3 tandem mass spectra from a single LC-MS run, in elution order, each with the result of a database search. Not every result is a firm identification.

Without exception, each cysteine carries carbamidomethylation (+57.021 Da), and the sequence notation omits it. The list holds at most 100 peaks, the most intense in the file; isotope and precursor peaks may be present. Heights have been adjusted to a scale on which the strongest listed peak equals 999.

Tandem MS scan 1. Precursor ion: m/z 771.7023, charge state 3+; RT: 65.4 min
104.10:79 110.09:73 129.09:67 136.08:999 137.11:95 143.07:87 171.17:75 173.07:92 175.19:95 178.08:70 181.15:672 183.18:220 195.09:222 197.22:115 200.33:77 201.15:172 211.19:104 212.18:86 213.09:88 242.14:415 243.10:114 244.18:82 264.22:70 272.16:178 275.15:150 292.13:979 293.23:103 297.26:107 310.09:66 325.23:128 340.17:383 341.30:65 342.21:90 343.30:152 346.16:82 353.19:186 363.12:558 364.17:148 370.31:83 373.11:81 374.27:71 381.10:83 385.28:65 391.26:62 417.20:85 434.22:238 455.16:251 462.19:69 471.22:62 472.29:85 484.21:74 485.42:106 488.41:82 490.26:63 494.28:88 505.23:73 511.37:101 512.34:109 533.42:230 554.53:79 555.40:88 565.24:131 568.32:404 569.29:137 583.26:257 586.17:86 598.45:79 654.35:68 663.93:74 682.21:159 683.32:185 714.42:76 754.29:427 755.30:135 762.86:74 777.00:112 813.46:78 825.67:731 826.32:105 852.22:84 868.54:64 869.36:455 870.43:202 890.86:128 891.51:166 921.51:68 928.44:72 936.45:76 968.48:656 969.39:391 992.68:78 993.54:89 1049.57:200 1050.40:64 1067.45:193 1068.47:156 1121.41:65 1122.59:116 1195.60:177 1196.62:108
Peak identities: 175.19 y1, 511.37 y4, 568.32 y5, 683.32 y6, 342.21 y6 2+, 754.29 y7, 869.36 y8, 968.48 y9, 1067.45 y10, 1195.60 y12, 598.45 y12 2+, 777.00 y15 2+, 825.67 y16 2+, 890.86 y17 2+, 292.13 b2, 363.12 b3, 434.22 b4, 533.42 b5, 494.28 y4-NH3, 346.16 b3-NH3, 417.20 b4-NH3, 264.22 a2, 505.23 a5, 104.10 Imm-M, 110.09 Imm-H, 136.08 Imm-Y, 364.17 b3 iso1, 569.29 y5 iso1, 755.30 y7 iso1, 870.43 y8 iso1, 969.39 y9 iso1, 1068.47 y10 iso1, 1196.62 y12 iso1
Interpretation: YQAAVMPLEDGAVVDAN[+0.9840]GHAQR [98%]
Mods: deamidation on N17
Precursor mass error: -0.2 ppm
Bond coverage: 15 of 21

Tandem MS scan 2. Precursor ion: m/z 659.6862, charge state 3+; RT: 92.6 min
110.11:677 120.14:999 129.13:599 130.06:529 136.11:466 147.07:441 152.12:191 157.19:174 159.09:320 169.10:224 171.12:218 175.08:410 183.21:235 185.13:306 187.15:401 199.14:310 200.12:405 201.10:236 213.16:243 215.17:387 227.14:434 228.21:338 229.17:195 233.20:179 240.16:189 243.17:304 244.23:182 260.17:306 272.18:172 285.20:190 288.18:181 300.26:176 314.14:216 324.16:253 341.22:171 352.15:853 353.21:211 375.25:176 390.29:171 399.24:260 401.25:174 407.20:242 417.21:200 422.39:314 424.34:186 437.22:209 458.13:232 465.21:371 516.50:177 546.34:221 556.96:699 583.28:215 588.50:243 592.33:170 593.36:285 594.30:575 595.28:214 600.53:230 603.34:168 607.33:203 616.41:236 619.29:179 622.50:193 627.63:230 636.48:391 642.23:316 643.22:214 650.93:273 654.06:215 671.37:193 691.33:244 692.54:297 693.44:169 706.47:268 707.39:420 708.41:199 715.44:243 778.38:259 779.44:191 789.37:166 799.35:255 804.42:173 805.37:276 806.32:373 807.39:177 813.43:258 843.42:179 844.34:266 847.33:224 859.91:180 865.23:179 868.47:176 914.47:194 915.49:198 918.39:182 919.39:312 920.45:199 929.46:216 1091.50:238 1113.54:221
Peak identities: 147.07 y1, 260.17 y2, 407.20 y3, 593.36 y4, 706.47 y5, 843.42 y6, 422.39 y6 2+, 914.47 y7, 556.96 y9 2+, 600.53 y10 2+, 692.54 y12 2+, 813.43 y14 2+, 215.17 b2, 352.15 b3, 465.21 b4, 233.20 b4 2+, 594.30 b5, 707.39 b6, 778.38 b7, 636.48 b12 2+, 859.91 b15 2+, 129.13 y1-H2O, 187.15 a2, 324.16 a3, 437.22 a4, 424.34 b8-H2O 2+ or y11 3+, 110.11 Imm-H, 120.14 Imm-F, 159.09 Imm-W, 353.21 b3 iso1, 595.28 b5 iso1, 708.41 b6 iso1
Interpretation: [+26.0157]-MGHIELASPTAHIWFLK [90%]
Mods: an acetaldehyde adduct on the N-terminus
Precursor mass error: +1.3 ppm
Bond coverage: 14 of 16

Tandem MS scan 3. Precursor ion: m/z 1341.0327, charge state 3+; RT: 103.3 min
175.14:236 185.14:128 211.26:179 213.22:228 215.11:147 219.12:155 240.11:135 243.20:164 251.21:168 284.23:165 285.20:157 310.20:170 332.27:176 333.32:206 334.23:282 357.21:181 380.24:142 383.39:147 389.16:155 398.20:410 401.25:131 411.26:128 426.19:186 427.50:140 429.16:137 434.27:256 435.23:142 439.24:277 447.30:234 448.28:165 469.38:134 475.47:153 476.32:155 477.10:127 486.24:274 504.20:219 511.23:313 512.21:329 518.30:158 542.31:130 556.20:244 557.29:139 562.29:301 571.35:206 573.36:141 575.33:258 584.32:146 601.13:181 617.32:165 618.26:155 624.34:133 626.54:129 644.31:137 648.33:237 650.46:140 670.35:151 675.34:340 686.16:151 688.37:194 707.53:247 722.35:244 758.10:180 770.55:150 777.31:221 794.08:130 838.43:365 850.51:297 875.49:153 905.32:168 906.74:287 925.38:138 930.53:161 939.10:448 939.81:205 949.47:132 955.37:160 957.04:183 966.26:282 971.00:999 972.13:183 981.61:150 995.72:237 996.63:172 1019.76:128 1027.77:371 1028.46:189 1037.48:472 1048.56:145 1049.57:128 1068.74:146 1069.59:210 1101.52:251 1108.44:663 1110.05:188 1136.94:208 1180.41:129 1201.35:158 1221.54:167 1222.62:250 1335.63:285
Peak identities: 175.14 y1, 434.27 y4, 562.29 y5, 675.34 y6, 838.43 y7, 1037.48 y9, 1108.44 y10, 1221.54 y11, 1335.63 y12, 398.20 b3, 511.23 b4, 648.33 b5, 777.31 b6, 389.16 b6 2+, 707.53 b12 2+, 971.00 b17 2+, 1027.77 b18 2+, 1101.52 b19 2+, 1201.35 b21 2+, 949.47 y8-NH3, 758.10 b13 2+ or b20 3+
Interpretation: LM[+15.9949]HIHENRPGVLTALNQIFAEQGVNIAAQYLQTSAR with an M+1 precursor [55%] / LM[+15.9949]HIHENR[+0.9840]PGVLTALNQIFAEQGVNIAAQYLQTSAR [10%] / LM[+15.9949]HIHEN[+0.9840]RPGVLTALNQIFAEQGVNIAAQYLQTSAR [10%] / LM[+15.9949]HIHENRPGVLTALNQIFAEQ[+0.9840]GVNIAAQYLQTSAR [5%]

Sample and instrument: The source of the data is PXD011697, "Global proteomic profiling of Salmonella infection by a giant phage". Sampled organism(s): Salmonella phage SPN3US. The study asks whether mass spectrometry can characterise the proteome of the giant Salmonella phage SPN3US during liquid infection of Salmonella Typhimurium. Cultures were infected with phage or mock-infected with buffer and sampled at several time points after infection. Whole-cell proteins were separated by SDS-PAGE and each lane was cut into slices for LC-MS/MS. The sample: material: cells; medium: M9CA medium with glucose. enzyme=trypsin. The spectra were recorded on Orbitrap Fusion Lumos. Fragments were measured at unit resolution, so match them within 0.5 m/z.